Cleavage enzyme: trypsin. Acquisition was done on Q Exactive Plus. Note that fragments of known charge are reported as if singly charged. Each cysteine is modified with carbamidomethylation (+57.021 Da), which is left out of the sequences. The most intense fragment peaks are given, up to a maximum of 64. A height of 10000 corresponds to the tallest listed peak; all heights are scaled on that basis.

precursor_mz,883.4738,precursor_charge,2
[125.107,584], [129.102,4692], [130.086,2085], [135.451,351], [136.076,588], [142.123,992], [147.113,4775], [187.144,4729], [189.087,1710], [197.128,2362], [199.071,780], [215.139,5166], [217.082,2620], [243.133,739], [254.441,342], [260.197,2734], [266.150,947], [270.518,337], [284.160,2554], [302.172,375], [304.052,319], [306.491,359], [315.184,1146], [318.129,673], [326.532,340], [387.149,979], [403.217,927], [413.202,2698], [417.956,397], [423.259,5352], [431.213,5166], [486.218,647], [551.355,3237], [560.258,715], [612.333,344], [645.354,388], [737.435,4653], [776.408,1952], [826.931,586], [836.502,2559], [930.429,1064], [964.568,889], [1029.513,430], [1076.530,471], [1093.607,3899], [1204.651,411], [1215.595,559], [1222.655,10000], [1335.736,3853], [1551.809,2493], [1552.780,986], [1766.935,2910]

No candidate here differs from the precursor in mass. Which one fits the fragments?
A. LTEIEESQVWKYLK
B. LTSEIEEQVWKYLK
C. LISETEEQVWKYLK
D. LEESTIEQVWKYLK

B. Matched ions (b and y): 14 for A, 18 for B, 13 for C and 14 for D.

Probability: 0.99
Fragment assignments: 147.113 -> y1, 260.197 -> y2, 423.259 -> y3, 551.355 -> y4, 737.435 -> y5, 836.502 -> y6, 964.568 -> y7, 1093.607 -> y8, 1222.655 -> y9, 1335.736 -> y10, 1551.809 -> y12, 776.408 -> y12++, 826.931 -> y13++, 215.139 -> b2, 302.172 -> b3, 431.213 -> b4, 1029.513 -> b9, 1215.595 -> b10, 129.102 -> y1-H2O, 130.086 -> y1-NH3, 1204.651 -> y9-H2O, 197.128 -> b2-H2O, 284.160 -> b3-H2O, 413.202 -> b4-H2O, 187.144 -> a2, 403.217 -> a4, 189.087 -> internal TS, 199.071 -> internal SE-H2O, 217.082 -> internal SE, 243.133 -> internal EI, 315.184 -> internal WK, 318.129 -> internal TSE, 387.149 -> internal EEQ, 486.218 -> internal EEQV, 136.076 -> imm. Y